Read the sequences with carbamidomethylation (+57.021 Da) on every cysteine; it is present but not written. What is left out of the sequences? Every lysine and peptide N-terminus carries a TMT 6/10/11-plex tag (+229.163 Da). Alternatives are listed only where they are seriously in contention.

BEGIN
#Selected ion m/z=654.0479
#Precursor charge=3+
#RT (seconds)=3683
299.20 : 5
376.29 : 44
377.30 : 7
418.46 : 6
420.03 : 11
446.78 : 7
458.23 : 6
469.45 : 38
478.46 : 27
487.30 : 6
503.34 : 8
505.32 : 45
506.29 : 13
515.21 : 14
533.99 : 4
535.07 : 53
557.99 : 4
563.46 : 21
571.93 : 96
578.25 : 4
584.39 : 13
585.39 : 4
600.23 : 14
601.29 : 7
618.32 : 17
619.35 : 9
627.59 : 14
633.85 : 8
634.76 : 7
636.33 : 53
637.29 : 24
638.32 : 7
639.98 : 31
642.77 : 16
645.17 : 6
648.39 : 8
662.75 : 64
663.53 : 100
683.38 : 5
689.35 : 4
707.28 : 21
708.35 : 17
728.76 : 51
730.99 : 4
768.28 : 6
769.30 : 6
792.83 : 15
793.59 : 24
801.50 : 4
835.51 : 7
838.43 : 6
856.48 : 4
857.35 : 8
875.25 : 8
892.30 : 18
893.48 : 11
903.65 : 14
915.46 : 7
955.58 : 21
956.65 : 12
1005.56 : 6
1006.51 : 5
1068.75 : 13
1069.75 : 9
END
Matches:
#1 LLQAGGSVLGQAMEK | firm
PTMs: only the fixed ones; Molecular formula: C80[13C]8H152N20[15N]2O25S; Mass error: -0.5 ppm; Backbone bonds with an ion: 9 of 14; Source protein: Lanosterol 14-alpha demethylase (CYP51A1, Q16850); Residues: 12-26; Protein's organism: Homo sapiens; Observed mass: 1959.122 Da; Termini: one end was not made by the enzyme
Peaks accounted for: y1 at 376.29, y2 at 505.32, y3 at 636.33, y4 at 707.28, y5 at 835.51, y6++ at 446.78, y7 at 1005.56, y7++ at 503.34, b3 at 584.39, b7 at 856.48, b8 at 955.58, b8++ at 478.46, b9 at 1068.75, b9++ at 535.07, b10++ at 563.46, b11++ at 627.59, b12++ at 662.75, b13++ at 728.76, b14++ at 792.83, y2-H2O at 487.30, b8-H2O++ at 469.45, y3-H2O or b11-H2O++ at 618.32, y1 iso1 at 377.30, y2 iso1 at 506.29, b3 iso1 at 585.39, y3 iso1 at 637.29, b8 iso1 at 956.65, b9 iso1 at 1069.75

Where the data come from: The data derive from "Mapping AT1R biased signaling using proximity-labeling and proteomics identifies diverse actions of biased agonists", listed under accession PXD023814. Source species: Homo sapiens. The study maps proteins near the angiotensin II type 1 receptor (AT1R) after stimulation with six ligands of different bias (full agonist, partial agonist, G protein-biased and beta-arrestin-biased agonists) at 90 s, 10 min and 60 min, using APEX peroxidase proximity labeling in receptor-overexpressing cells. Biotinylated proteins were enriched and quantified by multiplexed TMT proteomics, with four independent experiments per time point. The sample: material: cells (streptavidin-enriched proximity-labeled proteins); genotype: doxycycline-inducible AT1R-APEX overexpression; extract: biotin-streptavidin enrichment; method: TMT multiplexed labeling, Orbitrap. The protease here was trypsin. Fragmentation: CID. Low-resolution MS/MS; allow 0.5 m/z on fragment masses.